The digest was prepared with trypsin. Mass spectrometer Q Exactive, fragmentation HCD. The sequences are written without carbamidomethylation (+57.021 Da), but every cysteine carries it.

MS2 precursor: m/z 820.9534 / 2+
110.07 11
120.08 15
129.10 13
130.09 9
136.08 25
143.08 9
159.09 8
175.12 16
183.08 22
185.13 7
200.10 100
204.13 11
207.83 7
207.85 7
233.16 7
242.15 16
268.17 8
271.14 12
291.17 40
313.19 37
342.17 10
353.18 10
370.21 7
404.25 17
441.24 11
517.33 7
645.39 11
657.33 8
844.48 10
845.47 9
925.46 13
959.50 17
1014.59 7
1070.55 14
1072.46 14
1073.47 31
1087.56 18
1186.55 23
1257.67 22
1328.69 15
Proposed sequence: AQLAGIQNAEQIISGK (0.99)
Modifications: none
Error: +1.8 ppm
Matched intensity: 62%
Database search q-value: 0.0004
Precursor neutral mass: 1639.892 Da
Cleavage: one end was not made by the enzyme
Peaks accounted for:
129.10 y1-H2O
130.09 y1-NH3
183.08 b2-NH3
185.13 int. LA
200.10 b2
204.13 y2
242.15 int. QL
291.17 y3
313.19 b3
370.21 int. QLAG
404.25 y4
441.24 b5
517.33 y5
645.39 y6
845.47 y8
959.50 y9
1070.55 y10-NH3
1087.56 y10
1257.67 y12
1328.69 y13